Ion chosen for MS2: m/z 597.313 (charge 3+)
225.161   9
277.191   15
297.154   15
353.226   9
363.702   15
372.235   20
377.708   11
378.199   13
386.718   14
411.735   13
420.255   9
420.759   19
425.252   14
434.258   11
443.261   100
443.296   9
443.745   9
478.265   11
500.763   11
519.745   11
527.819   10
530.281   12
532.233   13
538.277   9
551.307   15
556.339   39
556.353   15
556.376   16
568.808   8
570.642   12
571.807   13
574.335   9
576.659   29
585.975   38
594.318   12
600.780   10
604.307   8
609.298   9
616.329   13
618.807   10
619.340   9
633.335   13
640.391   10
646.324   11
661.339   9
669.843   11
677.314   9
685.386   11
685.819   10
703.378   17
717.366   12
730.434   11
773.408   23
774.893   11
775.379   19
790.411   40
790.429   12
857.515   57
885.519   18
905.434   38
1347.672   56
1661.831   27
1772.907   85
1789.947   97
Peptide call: KLEKGESIDSM[Oxidation]IPAQK (confidence 0.99)
Calculated monoisotopic mass: 1788.9292 Da | Share of listed intensity explained: 38% | Backbone bonds with an ion: 10 of 15 | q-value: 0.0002 | Observed mass: 1788.917 Da
Peak identities: y(4) (443.261) | y(6) (703.378) | y(7) (790.411) | y(8) (905.434) | y(12)++ (646.324) | y(14)++ (774.893) | y(15) (1661.831) | b(5) (556.339) | b(6) (685.386) | b(7)++ (386.718) | b(8) (885.519) | b(9)++ (500.763) | b(12) (1347.672) | y(4)-H2O (425.252) | b(2)-NH3 (225.161) | b(7)-H2O++ (377.708) | b(7)-NH3++ (378.199) | b(8)-H2O++ (434.258) | b(11)-NH3++ (609.298) | internal PAQ (297.154)

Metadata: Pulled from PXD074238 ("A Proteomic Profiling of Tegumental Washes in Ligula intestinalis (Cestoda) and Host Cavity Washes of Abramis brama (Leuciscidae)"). The study characterises the host–parasite interface between Ligula intestinalis plerocercoids and their fish host, the common bream. Proteomes of tegumental washes from the parasite surface and of body cavity washes from infected and uninfected bream were compared, with each sample run in duplicate. Protein cleavage by trypsin. The mass spectrometer was timsTOF Pro.